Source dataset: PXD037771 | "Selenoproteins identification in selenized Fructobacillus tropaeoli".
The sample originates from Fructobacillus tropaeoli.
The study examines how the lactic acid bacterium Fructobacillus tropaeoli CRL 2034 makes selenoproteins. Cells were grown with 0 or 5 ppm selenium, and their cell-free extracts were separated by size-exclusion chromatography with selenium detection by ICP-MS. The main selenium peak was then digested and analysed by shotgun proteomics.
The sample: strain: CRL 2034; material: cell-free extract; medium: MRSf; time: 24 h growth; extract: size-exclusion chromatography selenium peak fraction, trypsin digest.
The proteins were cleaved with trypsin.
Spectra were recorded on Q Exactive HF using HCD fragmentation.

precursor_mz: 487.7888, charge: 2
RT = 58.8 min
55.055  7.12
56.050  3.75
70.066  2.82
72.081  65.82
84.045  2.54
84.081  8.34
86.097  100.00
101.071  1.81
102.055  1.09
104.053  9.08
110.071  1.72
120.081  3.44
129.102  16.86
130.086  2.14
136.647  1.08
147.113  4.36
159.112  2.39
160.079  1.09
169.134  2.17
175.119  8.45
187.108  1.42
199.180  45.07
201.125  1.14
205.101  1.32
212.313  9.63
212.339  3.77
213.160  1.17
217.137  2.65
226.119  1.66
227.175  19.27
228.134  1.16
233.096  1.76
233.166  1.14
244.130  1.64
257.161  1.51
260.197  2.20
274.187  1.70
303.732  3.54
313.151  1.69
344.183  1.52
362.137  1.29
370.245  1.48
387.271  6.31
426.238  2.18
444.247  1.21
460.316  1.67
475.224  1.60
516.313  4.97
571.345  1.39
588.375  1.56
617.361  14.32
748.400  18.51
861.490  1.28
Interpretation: LLMTELVR (high)
Mods: none | Formula: C43H79N11O12S | Mass error: +0.0 ppm | Bonds covered: 7 of 7 | Protein match: DNA-directed RNA polymerase subunit beta (rpoB, A0A3F3HHE0) | Position in protein: 190-197 | Observed mass: 973.563 Da | Residues whose order the peaks leave open: none
Peak identities: 72.081 -> immonium V; 84.045 -> immonium E-H2O; 86.097 -> immonium L/I; 102.055 -> immonium E; 104.053 -> immonium M; 175.119 -> y1+; 199.180 -> a2+; 205.101 -> internal MT-CO; 213.160 -> internal LV; 227.175 -> b2+; 233.096 -> internal MT; 257.161 -> y2-NH3+; 274.187 -> y2+; 344.183 -> internal TEL; 362.137 -> internal MTE; 370.245 -> y3-NH3+; 387.271 -> y3+; 475.224 -> internal LMTE; 516.313 -> y4+; 617.361 -> y5+; 748.400 -> y6+; 861.490 -> y7+